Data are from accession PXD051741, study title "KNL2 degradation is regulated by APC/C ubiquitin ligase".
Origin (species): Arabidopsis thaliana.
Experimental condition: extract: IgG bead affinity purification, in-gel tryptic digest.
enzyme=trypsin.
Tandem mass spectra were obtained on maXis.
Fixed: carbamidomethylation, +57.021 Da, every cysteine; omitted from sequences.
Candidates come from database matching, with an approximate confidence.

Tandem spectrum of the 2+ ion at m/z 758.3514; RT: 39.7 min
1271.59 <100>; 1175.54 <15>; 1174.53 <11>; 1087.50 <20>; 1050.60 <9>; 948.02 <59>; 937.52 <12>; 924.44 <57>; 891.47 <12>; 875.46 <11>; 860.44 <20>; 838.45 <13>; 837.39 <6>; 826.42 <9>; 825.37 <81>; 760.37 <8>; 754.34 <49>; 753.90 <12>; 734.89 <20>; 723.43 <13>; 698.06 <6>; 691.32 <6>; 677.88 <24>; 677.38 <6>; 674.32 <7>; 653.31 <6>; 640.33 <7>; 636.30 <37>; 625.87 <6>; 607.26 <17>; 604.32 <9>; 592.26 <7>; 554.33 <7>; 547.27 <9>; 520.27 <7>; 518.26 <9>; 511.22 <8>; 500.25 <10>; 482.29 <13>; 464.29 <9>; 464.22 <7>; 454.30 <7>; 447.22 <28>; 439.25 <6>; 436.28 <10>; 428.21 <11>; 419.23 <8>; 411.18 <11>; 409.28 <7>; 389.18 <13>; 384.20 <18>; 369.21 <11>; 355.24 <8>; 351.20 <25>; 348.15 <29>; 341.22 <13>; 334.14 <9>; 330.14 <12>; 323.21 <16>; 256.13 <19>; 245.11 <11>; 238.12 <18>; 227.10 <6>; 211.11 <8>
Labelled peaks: 607.26 is y_5 | 754.34 is y_6 | 825.37 is y_7 | 924.44 is y_8 | 1087.50 is y_9 | 1174.53 is y_10 | 1271.59 is y_11 | 636.30 is y_11++ | 245.11 is b_2 | 592.26 is b_5 | 691.32 is b_6 | 227.10 is b_2-H2O | 411.18 is b_4-H2O | 330.14 is PSY-H2O internal | 348.15 is PSY internal | 419.23 is VAFT internal | 447.22 is PSYV internal | 518.26 is PSYVA internal
Suggested sequence: [+42.0106]-TTPSYVAFTDSER
Confidence: 0.80
Measured neutral mass: 1514.688 Da